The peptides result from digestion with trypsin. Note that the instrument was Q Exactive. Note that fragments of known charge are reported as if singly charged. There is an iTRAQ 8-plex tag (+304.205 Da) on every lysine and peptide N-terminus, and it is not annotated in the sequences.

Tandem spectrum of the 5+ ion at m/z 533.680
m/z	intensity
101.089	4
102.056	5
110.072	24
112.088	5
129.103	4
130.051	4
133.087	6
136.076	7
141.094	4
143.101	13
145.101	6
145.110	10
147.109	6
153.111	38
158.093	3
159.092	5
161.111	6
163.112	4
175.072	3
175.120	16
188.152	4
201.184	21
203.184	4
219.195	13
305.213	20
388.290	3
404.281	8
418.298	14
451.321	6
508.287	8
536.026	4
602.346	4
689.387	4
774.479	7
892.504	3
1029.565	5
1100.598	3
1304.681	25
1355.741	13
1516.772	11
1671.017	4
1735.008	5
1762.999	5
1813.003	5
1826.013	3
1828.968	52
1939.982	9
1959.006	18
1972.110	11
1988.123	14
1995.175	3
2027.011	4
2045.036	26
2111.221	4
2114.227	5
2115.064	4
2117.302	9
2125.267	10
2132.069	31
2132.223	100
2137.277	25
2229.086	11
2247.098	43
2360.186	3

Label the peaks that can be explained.
  175.120 y1+ +R
  508.287 y4+ +FVS
  892.504 y7+ +IRD
  1029.565 y8+ +H
  1100.598 y9+ +A
  1304.681 y11+ +GF
  1516.772 y13+ +PD
  1828.968 y16+ +GVR
  2045.036 y18+ +SE
  2132.069 y19+ +S
  2247.098 y20+ +D
  418.298 b1+ +I
  158.093 y1-NH3+
  1939.982 y17-H2O+
  2027.011 y18-H2O+
  2115.064 y19-NH3+
  2229.086 y20-H2O+
  602.346 b3-H2O+
  689.387 b4-H2O+
  102.056 Imm-E
  110.072 Imm-H
  112.088 Imm-R-NH3
  305.213 tag ion

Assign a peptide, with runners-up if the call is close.
IDSSEGVRPDGFAHIRDFVSR, 99%

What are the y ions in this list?
y1, y4, y7, y8, y9, y11, y13, y16, y18, y19 and y20.

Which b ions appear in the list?
b1.

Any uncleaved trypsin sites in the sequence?
It contains 1, located after R16.